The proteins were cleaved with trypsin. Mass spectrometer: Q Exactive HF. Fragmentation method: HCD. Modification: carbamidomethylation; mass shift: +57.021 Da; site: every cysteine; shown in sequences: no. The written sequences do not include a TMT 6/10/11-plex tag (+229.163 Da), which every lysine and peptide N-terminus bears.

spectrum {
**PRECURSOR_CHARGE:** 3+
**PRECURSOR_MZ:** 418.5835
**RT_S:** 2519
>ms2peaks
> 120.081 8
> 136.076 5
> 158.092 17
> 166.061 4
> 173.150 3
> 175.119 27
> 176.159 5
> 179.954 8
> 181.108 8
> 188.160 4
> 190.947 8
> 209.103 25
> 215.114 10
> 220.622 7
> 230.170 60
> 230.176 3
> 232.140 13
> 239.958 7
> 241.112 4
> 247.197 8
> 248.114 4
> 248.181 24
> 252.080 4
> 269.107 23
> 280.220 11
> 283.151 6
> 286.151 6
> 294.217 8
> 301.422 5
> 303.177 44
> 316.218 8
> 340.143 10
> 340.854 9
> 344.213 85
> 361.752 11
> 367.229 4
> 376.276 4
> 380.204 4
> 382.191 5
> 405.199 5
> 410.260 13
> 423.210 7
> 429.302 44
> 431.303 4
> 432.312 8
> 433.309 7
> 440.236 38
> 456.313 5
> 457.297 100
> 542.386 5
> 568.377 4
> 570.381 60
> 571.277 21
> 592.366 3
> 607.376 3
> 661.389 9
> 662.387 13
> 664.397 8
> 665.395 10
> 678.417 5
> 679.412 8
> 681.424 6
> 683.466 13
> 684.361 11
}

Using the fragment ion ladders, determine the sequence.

Taking the precursor at m/z 418.5835 with its charge of 3+, we get a neutral mass of 1252.729 Da.

y series, read from the C-terminus, beginning at water plus a proton (19.018):
y1 175.119: +156.101 = R
y2 232.140: +57.021 = G
y3 303.177: +71.037 = A
y4 440.236: +137.059 = H
y5 571.277: +131.041 = M
y6 684.361: +113.084 = L/I
Spacing between the final y ion and MH+: 569.37 = an unread stretch

Series: b; read from: N-terminus; start: a proton (1.007):
b1 344.213: +343.206 = N with the terminal +229.16
b2 457.297: +113.084 = L/I
b3 570.381: +113.084 = L/I
b4 683.466: +113.085 = L/I

Matched peptide: NILLMHAGR. Calculated mass: 1252.728 Da. Caveat: nothing in these steps tells L from I.

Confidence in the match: secure
Marked peaks:
* 158.092 = y1-NH3
* 175.119 = y1
* 181.108 = internal HA-CO
* 209.103 = internal HA
* 215.114 = y2-NH3
* 220.622 = y4²⁺
* 230.170 = tag ion
* 232.140 = y2
* 241.112 = internal MH-CO
* 269.107 = internal MH
* 286.151 = y3-NH3
* 303.177 = y3
* 316.218 = a1
* 340.143 = internal MHA
* 344.213 = b1
* 382.191 = internal LMH
* 423.210 = y4-NH3
* 429.302 = a2
* 440.236 = y4
* 457.297 = b2
* 542.386 = a3
* 570.381 = b3
* 571.277 = y5
* 683.466 = b4
* 684.361 = y6